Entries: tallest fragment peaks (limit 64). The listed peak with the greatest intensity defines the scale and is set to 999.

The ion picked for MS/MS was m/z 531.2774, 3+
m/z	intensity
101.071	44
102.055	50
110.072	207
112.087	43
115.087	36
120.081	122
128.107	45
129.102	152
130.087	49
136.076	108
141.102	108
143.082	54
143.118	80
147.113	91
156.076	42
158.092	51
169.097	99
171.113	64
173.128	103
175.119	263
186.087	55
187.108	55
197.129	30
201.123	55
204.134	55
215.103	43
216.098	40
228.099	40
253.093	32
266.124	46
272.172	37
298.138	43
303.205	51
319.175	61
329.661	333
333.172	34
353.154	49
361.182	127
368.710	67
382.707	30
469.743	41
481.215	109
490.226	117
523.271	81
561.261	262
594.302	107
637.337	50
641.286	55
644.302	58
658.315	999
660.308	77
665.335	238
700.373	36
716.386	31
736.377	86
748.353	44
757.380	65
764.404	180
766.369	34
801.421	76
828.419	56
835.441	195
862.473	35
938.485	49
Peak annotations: {"y(1) +R": 175.119, "y(3) +GE": 361.182, "y(4) +E": 490.226, "y(5) +A": 561.261, "y(6) +P": 658.315, "y(6)++": 329.661, "y(7) +V": 757.380, "y(8) +A": 828.419, "b(2) +SQ": 216.098, "b(3) +H": 353.154, "b(4) +Q": 481.215, "b(5) +L": 594.302, "b(6) +A": 665.335, "b(6)++": 333.172, "b(7) +V": 764.404, "b(7)++": 382.707, "b(8) +A": 835.441, "y(1)-NH3": 158.092, "y(6)-NH3": 641.286, "a(6)": 637.337, "internal-PA-CO": 141.102, "internal-AV-CO": 143.118, "internal-PA": 169.097, "internal-AV": 171.113, "internal-VP": 197.129, "internal-QH": 266.124, "internal-PAE": 298.138, "Q immonium": 101.071, "E immonium": 102.055, "H immonium": 110.072, "R-NH3 immonium": 112.087}
Putative IDs:
* SQHQLAVAVPAEGER, very high
Modifications: none | Monoisotopic mass: 1590.8114 Da | Mass error: -0.7 ppm | Explained intensity: 68% | Bond coverage: 12 of 14 | Measured neutral mass: 1590.810 Da

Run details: Biological source: Drosophila melanogaster. Digest: trypsin. Fragmentation: HCD; instrument: Q Exactive.